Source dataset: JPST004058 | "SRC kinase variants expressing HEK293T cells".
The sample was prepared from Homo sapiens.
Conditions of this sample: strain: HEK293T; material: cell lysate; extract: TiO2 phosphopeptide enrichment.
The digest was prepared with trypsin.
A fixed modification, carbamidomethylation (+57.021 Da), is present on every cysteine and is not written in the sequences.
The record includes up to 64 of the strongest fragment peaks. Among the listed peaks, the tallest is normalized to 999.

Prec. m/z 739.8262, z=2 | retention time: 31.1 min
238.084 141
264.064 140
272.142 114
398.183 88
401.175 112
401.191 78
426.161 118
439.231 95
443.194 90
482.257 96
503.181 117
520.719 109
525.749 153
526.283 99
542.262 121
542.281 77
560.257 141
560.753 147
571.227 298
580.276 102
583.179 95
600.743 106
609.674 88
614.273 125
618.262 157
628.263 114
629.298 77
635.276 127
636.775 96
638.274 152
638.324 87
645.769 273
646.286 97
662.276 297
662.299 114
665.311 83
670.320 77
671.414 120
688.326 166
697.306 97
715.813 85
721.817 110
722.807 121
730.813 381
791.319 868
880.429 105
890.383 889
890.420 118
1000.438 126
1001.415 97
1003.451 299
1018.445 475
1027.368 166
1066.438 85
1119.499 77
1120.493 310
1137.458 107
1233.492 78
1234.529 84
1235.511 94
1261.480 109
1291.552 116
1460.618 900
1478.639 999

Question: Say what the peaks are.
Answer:
662.276: y4
791.319: y5
890.383: y6
1018.445: y7
1119.499: y8
560.257: y8++
645.769: y10++
688.326: b7
1000.438: y7-H2O
1001.415: y7-NH3
636.775: y10-H2O++
443.194: b5-H2O
670.320: b7-H2O
730.813: precursor-H2O++
1478.639: precursor

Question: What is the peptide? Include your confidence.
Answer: STGNTQVEY[Phospho]MIR (99%)

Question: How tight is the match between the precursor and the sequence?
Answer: We calculate m/z 739.8209, so the error is +7.2 ppm.

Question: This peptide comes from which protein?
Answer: Intraflagellar transport protein 56 (IFT56, A0AVF1), residues 530 to 541.